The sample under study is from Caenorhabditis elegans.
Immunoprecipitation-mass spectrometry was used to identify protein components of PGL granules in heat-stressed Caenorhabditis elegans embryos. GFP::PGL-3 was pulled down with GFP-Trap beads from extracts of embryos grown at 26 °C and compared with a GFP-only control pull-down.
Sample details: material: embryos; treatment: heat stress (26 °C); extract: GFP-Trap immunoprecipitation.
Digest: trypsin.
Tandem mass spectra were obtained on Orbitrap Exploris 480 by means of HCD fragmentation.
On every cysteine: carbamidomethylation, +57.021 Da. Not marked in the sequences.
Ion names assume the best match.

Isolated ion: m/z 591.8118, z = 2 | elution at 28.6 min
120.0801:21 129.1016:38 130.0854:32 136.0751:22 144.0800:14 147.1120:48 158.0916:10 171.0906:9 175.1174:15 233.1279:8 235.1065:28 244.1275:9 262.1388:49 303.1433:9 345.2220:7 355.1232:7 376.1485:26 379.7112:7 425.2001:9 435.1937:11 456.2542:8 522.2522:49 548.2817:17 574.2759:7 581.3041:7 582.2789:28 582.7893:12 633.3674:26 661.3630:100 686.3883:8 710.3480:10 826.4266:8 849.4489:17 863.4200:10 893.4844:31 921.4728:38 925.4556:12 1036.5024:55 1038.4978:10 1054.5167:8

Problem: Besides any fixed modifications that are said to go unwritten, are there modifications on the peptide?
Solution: Modifications to report: none.

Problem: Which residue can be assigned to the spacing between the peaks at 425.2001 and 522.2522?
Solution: Difference 97.0521, in line with proline (P) (residue mass 97.0528).

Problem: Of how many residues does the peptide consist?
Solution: The peptide is 9 residues long.

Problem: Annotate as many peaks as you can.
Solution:
| m/z | ion |
|---|---|
| 147.1120 | y1 +K |
| 262.1388 | y2 +D |
| 425.2001 | y3 +Y |
| 522.2522 | y4 +P |
| 435.1937 | b3 +YRD |
| 548.2817 | b4 +I |
| 661.3630 | b5 +L |
| 379.7112 | b6++ +P |
| 921.4728 | b7 +Y |
| 1036.5024 | b8 +D |
| 129.1016 | y1-H2O |
| 130.0854 | y1-NH3 |
| 244.1275 | y2-H2O |
| 303.1433 | b2-NH3 |
| 633.3674 | a5 |
| 893.4844 | a7 |
| 376.1485 | internal PYD |
| 136.0751 | imm Y |

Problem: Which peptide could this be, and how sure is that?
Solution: YRDILPYDK
Assignment confidence: firm, 99%

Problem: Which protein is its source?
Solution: Protein-tyrosine-phosphatase (ptpn-22, Q95Y26), residues 132 to 140.

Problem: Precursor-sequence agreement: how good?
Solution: From the calculated m/z, 591.8113, an error of +0.8 ppm follows.

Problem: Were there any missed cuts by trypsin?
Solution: Yes, 1; the enzyme did not cut after R2.